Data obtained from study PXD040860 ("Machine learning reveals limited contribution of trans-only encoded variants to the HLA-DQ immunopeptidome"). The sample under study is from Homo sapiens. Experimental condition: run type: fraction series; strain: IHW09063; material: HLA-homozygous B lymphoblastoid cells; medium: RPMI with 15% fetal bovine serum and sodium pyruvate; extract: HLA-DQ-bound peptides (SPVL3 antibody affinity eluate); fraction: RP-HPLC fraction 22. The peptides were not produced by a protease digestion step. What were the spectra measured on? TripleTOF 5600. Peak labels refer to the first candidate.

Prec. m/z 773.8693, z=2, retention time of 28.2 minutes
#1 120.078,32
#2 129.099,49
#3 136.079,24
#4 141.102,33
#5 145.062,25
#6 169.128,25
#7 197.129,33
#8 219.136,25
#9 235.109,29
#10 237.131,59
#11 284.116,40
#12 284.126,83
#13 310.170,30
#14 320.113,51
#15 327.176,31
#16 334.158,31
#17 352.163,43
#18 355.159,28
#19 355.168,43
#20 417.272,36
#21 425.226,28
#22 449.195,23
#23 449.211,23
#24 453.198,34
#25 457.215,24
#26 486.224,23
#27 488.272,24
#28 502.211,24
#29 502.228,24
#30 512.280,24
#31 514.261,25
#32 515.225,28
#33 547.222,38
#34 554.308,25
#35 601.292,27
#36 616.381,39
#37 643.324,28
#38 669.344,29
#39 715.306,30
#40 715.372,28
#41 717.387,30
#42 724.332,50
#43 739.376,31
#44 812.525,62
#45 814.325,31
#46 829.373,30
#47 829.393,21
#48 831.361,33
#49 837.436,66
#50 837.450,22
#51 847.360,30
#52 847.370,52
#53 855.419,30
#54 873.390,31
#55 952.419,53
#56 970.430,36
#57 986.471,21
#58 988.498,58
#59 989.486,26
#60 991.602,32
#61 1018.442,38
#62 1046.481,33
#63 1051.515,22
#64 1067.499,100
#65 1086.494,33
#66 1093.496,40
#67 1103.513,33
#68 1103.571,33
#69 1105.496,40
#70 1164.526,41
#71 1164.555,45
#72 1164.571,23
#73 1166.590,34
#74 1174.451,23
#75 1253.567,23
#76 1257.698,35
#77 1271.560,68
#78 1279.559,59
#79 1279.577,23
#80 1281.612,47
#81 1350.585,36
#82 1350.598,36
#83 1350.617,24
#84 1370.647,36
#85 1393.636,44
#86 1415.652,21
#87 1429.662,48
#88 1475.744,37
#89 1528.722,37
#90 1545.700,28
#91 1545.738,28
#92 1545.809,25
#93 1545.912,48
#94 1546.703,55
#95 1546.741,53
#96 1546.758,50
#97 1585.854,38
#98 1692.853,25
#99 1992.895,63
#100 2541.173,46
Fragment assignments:
- 847.360: y8
- 1093.496: y10 +FV
- 1164.526: y11 +A
- 1279.559: y12 +D
- 1350.598: y13 +A
- 724.332: y14++ +P
- 197.129: b2 +VP
- 601.292: b6
- 837.436: b8 +VH
- 1051.515: b10 +VD
- 1370.647: b13 +DFG
- 1429.662: y14-H2O
- 715.306: y14-H2O++
- 169.128: a2
- 1546.703: prec
- 120.078: F immonium
Likeliest peptide: VPADAFVHVDDFGSA, 99%
Elemental formula: C70H99N17O23; Mass error: +9.1 ppm; Matched intensity: 17%; Bonds covered: 10 of 14; Protein: Alpha-(1,3)-fucosyltransferase 7 (FUT7, Q11130); Taxon: Homo sapiens